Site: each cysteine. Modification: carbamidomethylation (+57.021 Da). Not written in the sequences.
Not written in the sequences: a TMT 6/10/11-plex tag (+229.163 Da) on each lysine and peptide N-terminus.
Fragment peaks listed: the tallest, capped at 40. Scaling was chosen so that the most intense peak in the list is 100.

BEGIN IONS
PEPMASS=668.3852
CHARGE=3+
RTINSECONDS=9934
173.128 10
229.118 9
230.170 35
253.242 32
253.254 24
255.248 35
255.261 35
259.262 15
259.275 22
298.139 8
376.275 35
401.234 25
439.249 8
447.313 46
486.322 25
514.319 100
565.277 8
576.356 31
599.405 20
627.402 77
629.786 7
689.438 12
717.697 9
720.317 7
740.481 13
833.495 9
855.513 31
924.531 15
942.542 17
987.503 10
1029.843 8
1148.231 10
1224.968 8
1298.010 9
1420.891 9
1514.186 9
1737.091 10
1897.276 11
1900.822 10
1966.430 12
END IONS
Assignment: GNLIIDSLDGSLEAK
ID confidence: 99%
Modifications: only the fixed ones | Calculated mass: 2002.1352 Da | Mass error: -0.7 ppm | Matched intensity: 61% | Bond coverage: 11 of 14
Identified fragments: internal-ID = 229.12 | tag ion = 230.17 | y1 = 376.28 | b2 = 401.23 | y2 = 447.31 | a3 = 486.32 | b3 = 514.32 | y3 = 576.36 | a4 = 599.41 | b4 = 627.40 | y4 = 689.44 | b5 = 740.48 | y6 = 833.50 | b6 = 855.51 | b7-H2O = 924.53 | b7 = 942.54

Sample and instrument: Sample from Mytilus galloprovincialis. The peptides result from digestion with trypsin. The instrument used was LTQ Orbitrap Elite.